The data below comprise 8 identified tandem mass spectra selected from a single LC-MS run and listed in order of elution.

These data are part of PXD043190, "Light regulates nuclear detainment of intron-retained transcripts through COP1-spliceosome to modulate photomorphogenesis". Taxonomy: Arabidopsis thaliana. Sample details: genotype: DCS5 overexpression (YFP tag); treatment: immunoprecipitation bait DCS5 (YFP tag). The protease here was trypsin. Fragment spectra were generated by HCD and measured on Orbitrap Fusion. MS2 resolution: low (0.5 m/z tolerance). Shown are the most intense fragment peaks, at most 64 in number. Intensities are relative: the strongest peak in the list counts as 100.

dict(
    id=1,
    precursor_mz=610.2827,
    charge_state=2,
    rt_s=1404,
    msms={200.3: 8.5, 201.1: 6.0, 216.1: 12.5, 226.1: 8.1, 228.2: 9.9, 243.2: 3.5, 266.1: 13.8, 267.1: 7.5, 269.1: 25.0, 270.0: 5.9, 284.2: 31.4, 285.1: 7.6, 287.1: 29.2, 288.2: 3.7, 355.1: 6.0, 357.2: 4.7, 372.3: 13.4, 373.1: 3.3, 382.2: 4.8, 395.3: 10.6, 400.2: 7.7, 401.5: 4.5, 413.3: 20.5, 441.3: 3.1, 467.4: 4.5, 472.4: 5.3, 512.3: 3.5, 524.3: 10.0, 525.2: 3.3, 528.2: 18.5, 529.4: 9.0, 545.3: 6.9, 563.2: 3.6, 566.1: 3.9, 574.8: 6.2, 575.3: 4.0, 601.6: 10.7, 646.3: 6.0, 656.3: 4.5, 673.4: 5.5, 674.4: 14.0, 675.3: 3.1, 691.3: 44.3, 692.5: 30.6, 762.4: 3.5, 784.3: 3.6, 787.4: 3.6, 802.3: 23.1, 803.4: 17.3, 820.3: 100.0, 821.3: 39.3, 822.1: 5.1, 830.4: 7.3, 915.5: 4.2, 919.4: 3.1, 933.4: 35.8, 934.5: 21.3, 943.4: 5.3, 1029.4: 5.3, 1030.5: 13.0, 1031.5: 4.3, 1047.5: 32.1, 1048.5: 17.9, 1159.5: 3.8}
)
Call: ATNIEYDEHK
Confidence: confident, 99%
Not ruled out: none found
Mass error: -0.7 ppm
Bonds covered: 8 of 9
Order taken from the database: H9-K10
What each peak is: y2-H2O 266.1 | b3-H2O 269.1 | y2 284.2 | b3 287.1 | a4 372.3 | b4-H2O 382.2 | y3-H2O 395.3 | b4 400.2 | y3 413.3 | y7++ 467.4 | b5-NH3 512.3 | y8++ 524.3 | y4 528.2 | y9++ 574.8 | precursor-H2O++ 601.6 | y5-H2O 673.4 | b6-H2O 674.4 | y5 691.3 | y6-H2O 802.3 | y6 820.3 | y6 isotope 821.3 | y7-H2O 915.5 | b8-NH3 919.4 | y7 933.4 | y7 isotope 934.5 | y8-H2O 1029.4 | y8-NH3 1030.5 | y8-NH3 isotope 1031.5 | y8 1047.5 | y8 isotope 1048.5

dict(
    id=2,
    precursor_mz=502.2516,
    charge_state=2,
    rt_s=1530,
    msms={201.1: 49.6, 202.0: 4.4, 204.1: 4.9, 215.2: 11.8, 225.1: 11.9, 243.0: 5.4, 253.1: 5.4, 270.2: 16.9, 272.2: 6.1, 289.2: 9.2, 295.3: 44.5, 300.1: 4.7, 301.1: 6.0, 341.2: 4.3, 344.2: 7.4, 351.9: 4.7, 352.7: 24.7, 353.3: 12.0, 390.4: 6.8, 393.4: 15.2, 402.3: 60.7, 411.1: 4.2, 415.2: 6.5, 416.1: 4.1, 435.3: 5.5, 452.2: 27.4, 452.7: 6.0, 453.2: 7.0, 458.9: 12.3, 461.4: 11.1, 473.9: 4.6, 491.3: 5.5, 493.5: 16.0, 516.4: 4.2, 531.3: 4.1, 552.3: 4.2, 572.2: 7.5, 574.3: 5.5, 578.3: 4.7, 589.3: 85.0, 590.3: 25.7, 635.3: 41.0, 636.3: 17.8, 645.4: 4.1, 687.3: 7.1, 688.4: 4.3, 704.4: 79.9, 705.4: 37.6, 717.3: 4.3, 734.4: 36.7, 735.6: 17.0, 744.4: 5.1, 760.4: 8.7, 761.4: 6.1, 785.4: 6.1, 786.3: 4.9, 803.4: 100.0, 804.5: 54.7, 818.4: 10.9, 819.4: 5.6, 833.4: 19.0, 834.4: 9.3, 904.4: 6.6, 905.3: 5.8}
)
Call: SIVDHYNR
Confidence: confident, 99%
Not ruled out: none found
Mass error: +0.4 ppm
Bonds covered: 6 of 7
Order taken from the database: N7-R8
What each peak is: b2 201.1 | y2 289.2 | y4++ 295.3 | b3 300.1 | y5++ 352.7 | y6-H2O++ 393.4 | y6++ 402.3 | b4 415.2 | y3-NH3 435.3 | y3 452.2 | y7++ 458.9 | precursor-H2O++ 493.5 | b5 552.3 | y4-NH3 572.2 | y4 589.3 | y4 isotope 590.3 | y5 704.4 | y5 isotope 705.4 | y6-H2O 785.4 | y6 803.4 | y6 isotope 804.5

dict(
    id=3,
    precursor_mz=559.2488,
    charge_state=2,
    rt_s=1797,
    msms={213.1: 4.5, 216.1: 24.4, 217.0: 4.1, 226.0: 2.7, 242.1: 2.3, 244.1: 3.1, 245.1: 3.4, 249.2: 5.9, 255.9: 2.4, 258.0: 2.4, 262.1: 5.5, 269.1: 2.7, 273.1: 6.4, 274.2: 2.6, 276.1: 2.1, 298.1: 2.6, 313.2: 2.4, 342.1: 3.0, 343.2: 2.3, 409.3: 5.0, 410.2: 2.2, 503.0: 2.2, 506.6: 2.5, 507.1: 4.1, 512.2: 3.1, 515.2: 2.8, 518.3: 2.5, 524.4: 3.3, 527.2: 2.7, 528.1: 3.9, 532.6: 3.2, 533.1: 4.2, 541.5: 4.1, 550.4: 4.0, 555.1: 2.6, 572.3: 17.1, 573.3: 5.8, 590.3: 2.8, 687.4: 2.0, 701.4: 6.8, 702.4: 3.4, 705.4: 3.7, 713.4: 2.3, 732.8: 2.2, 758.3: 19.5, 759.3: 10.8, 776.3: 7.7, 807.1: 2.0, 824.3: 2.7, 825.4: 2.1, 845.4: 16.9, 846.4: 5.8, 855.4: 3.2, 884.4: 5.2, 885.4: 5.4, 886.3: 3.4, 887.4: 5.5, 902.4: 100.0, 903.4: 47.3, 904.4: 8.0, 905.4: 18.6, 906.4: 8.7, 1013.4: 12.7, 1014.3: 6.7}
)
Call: SQGSGEYFSR
Confidence: confident, 99%
Not ruled out: none found
Mass error: -0.5 ppm
Bonds covered: 7 of 9
Order taken from the database: S1-Q2, S9-R10
What each peak is: b2 216.1 | y2 262.1 | b3 273.1 | b4-H2O 342.1 | y3 409.3 | y4 572.3 | y4 isotope 573.3 | y5 701.4 | y5 isotope 702.4 | y6 758.3 | y6 isotope 759.3 | y7 845.4 | y7 isotope 846.4 | y8-H2O 884.4 | y8-NH3 885.4 | y8-NH3 isotope 886.3 | y8 902.4 | y8 isotope 903.4 | y9-NH3 1013.4 | y9-NH3 isotope 1014.3

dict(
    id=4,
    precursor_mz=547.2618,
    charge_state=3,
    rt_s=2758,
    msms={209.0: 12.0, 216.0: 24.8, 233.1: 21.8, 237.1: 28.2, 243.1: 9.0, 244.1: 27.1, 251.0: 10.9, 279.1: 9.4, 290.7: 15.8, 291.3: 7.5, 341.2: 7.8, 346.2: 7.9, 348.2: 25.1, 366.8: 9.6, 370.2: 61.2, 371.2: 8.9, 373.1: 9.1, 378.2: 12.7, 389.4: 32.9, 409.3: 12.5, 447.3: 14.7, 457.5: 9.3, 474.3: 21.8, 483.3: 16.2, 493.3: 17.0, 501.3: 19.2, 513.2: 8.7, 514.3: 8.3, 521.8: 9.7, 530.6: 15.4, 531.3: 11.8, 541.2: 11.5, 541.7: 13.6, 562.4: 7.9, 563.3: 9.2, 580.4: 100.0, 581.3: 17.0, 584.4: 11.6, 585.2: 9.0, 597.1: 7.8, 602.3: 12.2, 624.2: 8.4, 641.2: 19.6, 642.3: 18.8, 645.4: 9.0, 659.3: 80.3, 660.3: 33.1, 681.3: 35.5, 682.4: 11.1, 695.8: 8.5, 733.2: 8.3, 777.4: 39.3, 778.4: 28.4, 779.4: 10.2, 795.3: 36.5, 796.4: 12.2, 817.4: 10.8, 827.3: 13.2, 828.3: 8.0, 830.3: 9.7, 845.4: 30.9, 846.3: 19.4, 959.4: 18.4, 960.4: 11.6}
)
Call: KNEETGWNTPIHVD
Confidence: confident, 99%
Not ruled out: none found
Mass error: -0.1 ppm
Bonds covered: 10 of 13
Order taken from the database: K1-N2, V13-D14
What each peak is: y2 233.1 | b2 243.1 | y6++ 341.2 | y3 370.2 | y3 isotope 371.2 | y7-H2O++ 389.4 | y4 483.3 | b4 501.3 | y5-H2O 562.4 | y5 580.4 | y5 isotope 581.3 | b5-H2O 584.4 | b5 602.3 | b6-H2O 641.2 | b6 659.3 | b6 isotope 660.3 | y6 681.3 | y6 isotope 682.4 | y7 795.3 | y7 isotope 796.4 | b7 845.4 | b7 isotope 846.3 | b8 959.4 | b8 isotope 960.4

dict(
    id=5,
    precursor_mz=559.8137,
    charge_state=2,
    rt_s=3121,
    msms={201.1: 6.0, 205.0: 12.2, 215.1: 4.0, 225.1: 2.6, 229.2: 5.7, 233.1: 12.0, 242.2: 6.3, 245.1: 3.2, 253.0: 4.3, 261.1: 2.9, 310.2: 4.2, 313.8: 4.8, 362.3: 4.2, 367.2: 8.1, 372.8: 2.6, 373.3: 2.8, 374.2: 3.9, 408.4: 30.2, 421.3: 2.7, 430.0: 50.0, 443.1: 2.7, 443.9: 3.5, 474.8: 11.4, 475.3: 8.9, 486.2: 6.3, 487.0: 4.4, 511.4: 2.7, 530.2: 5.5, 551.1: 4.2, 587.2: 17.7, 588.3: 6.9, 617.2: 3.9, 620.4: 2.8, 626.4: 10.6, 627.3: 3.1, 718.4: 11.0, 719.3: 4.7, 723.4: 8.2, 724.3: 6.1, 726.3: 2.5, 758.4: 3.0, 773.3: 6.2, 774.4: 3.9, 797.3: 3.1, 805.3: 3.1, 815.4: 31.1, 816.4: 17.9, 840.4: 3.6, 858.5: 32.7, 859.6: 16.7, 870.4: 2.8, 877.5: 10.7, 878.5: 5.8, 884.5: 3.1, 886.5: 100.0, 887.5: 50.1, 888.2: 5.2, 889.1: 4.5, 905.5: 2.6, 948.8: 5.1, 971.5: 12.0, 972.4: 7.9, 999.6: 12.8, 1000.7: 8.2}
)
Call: LQLRDPYIT
Confidence: confident, 98%
Not ruled out: none found
Mass error: -0.3 ppm
Bonds covered: 6 of 8
Order taken from the database: L1-Q2, L3-R4
What each peak is: y2-H2O 215.1 | b2-NH3 225.1 | y2 233.1 | b2 242.2 | y4-H2O 475.3 | b4 511.4 | b5 626.4 | b5 isotope 627.3 | b6 723.4 | a7 858.5 | y7 877.5 | y7 isotope 878.5 | b7 886.5 | b7 isotope 887.5 | b8 999.6 | b8 isotope 1000.7

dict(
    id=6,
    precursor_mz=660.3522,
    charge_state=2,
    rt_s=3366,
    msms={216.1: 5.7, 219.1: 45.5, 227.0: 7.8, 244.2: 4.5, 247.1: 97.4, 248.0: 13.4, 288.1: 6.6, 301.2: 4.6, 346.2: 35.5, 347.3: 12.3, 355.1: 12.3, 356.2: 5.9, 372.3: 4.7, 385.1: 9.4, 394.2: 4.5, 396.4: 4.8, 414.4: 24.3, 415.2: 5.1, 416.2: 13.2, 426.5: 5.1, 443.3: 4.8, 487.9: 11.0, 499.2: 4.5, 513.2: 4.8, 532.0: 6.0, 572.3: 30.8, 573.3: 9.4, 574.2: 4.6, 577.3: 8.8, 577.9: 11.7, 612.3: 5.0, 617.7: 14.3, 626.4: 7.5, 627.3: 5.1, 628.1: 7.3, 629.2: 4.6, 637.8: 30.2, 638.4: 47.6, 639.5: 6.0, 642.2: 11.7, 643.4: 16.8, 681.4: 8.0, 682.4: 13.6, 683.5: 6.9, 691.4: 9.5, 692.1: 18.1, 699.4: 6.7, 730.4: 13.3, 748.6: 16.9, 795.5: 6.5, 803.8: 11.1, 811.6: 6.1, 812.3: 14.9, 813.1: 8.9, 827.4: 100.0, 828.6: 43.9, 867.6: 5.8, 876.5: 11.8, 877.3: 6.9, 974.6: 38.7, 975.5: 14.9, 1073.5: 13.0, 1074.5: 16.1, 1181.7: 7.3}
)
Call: VFVFPSAPQAEK
Confidence: confident, 99%
Not ruled out: none found
Mass error: -1.7 ppm
Bonds covered: 6 of 11
Order taken from the database: V1-F2, P8-K12
What each peak is: a2 219.1 | b2 247.1 | b3 346.2 | y8++ 414.4 | y9++ 487.9 | y5 572.3 | y5 isotope 573.3 | y6-NH3 626.4 | y6 643.4 | y7 730.4 | y8 827.4 | y8 isotope 828.6 | y9 974.6 | y9 isotope 975.5 | y10 1073.5

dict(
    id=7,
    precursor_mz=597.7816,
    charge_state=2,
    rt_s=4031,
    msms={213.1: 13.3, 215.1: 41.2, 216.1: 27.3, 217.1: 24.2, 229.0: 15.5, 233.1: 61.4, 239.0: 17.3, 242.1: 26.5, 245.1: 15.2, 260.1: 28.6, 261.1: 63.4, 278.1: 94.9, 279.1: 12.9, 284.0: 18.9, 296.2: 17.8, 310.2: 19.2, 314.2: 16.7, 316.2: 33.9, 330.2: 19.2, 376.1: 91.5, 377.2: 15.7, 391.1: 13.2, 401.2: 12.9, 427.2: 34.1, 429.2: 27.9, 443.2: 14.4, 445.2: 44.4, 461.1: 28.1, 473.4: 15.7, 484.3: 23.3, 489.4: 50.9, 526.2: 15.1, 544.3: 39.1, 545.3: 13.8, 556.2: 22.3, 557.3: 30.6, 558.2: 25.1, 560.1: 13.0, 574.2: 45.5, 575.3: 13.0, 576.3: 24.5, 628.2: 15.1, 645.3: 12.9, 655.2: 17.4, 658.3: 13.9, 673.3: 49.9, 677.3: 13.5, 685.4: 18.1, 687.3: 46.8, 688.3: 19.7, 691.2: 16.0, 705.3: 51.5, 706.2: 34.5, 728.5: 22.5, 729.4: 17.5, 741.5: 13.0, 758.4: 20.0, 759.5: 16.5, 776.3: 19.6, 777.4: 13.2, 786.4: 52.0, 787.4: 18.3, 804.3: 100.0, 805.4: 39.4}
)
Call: MEDLSEVITSA
Confidence: confident, 99%
Not ruled out: none found
Mass error: +0.1 ppm
Bonds covered: 6 of 10
Order taken from the database: M1-E2, L4-S5, T9-A11
What each peak is: a2 233.1 | y3-H2O 260.1 | b2 261.1 | y3 278.1 | b3 376.1 | b3 isotope 377.2 | y4 391.1 | b5 576.3 | b6 705.3 | b7-H2O 786.4 | b7-H2O isotope 787.4 | b7 804.3 | b7 isotope 805.4

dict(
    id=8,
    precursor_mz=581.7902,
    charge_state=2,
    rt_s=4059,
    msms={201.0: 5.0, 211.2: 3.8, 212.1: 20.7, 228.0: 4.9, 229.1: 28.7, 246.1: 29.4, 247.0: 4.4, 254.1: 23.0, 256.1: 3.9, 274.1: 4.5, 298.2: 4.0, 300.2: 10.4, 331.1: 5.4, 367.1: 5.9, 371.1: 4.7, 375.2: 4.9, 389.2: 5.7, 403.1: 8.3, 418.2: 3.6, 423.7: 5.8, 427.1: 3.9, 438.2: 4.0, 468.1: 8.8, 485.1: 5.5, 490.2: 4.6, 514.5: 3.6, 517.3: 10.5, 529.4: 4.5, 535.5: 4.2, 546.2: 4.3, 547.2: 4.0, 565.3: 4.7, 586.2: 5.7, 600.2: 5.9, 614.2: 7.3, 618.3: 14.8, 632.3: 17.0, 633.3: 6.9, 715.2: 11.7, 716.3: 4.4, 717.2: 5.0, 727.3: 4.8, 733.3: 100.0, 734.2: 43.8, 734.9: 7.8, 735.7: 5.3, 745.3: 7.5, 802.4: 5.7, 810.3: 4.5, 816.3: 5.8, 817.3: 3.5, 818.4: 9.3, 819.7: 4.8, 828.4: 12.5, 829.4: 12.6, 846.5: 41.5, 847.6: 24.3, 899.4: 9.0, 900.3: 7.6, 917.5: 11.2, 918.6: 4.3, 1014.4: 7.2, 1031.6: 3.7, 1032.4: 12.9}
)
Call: TPGFSGADLANL
Confidence: confident, 99%
Not ruled out: none found
Mass error: -0.6 ppm
Bonds covered: 9 of 11
Order taken from the database: T1-G3
What each peak is: y2-NH3 229.1 | y2 246.1 | b3 256.1 | y3-NH3 300.2 | a4 375.2 | b4 403.1 | b5 490.2 | b6 547.2 | b7-H2O 600.2 | b7 618.3 | b8 733.3 | b8 isotope 734.2 | a9 818.4 | b9-H2O 828.4 | b9 846.5 | b9 isotope 847.6 | b10-H2O 899.4 | b10 917.5 | b10 isotope 918.6 | b11-NH3 1014.4 | b11 1031.6